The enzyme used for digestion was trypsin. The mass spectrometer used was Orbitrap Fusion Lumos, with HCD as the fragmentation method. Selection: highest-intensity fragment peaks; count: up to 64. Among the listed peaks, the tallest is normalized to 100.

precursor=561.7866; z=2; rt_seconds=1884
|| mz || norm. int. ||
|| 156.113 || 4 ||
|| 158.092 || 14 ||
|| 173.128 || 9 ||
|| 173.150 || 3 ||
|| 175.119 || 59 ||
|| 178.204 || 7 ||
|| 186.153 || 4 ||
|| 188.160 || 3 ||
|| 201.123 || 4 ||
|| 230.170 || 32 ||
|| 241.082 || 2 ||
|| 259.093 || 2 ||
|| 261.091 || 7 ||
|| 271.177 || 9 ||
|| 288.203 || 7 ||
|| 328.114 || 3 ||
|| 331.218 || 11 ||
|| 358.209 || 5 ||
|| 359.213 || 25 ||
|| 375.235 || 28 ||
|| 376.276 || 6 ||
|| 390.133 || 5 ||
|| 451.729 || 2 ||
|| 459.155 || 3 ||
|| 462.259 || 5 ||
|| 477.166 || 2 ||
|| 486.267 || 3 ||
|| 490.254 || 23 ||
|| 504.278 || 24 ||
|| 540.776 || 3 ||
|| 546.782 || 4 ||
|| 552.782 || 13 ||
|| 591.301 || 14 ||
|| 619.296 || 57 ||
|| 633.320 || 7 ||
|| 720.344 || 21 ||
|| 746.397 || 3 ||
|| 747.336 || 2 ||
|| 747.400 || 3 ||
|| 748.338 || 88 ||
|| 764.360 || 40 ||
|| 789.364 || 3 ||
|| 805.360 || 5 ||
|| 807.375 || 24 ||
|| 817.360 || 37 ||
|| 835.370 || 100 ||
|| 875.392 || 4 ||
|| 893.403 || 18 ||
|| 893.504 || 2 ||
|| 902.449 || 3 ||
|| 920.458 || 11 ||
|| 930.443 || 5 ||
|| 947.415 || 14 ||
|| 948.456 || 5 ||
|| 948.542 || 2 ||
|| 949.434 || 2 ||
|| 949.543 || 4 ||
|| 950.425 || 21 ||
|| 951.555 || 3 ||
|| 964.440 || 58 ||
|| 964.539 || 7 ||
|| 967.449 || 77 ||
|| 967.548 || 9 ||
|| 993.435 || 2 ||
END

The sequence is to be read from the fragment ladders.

The neutral mass calculated from the precursor m/z 561.7866 and charge 2+ is 1121.559 Da.

y ions: C-terminus first, starting mass water plus a proton (19.018):
y1 175.119: +156.101 = R
y2 288.203: +113.084 = L/I
y3 375.235: +87.032 = S
y4 504.278: +129.043 = E
y5 633.320: +129.042 = E
y6 764.360: +131.040 = M
Spacing between the final y ion and MH+: 358.21 = E with the terminal +229.16

In the b series, reading runs from the N-terminus and begins at a proton (1.007):
b1 359.213: +358.206 = E with the terminal +229.16
b2 490.254: +131.041 = M
b3 619.296: +129.042 = E
b4 748.338: +129.042 = E
b5 835.370: +87.032 = S
b6 948.456: +113.086 = L/I
From the final b ion to the full peptide (MH+, water subtracted): 156.10 = R

The assignment is [TMT6plex]-EMEESIR, and calculation gives its mass as 1121.559 Da. The steps do not tell L from I, so the letters chosen there are not shown by the ladders.

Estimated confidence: 99%
Peak identities: y1 175.119 | y2 288.203 | y3 375.235 | y4 504.278 | y5 633.320 | y6 764.360 | b1 359.213 | b2 490.254 | b3 619.296 | b4 748.338 | b5 835.370 | b6 948.456 | y1-NH3 158.092 | y2-NH3 271.177 | y3-NH3 358.209 | y4-H2O 486.267 | y6-NH3 747.336 | b5-H2O 817.360 | b6-H2O 930.443 | a1 331.218 | a2 462.259 | a3 591.301 | a4 720.344 | a5 807.375 | a6 920.458 | parent-H2O++ 552.782 | internal SI-CO 173.128 | internal SI 201.123 | internal EE-H2O 241.082 | internal EE 259.093 | internal ME 261.091 | internal MEE 390.133 | internal MEES 477.166 | cleaved tag 230.170